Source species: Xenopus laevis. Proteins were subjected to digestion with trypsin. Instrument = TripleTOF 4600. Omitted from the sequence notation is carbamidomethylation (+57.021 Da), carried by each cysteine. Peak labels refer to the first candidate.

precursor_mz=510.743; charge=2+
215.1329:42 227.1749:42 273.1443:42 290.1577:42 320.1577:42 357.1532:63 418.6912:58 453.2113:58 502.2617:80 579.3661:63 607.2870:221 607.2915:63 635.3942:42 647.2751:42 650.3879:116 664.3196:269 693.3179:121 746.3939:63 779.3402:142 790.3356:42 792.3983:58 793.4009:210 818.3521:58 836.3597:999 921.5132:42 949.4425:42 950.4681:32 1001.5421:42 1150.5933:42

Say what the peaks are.
453.2113	y3
607.2870	y5
779.3402	y7
836.3597	y8
949.4425	y9
818.3521	y8-18

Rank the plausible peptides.
ALGDGPGYDR
Confidence: 99%
Next best: none found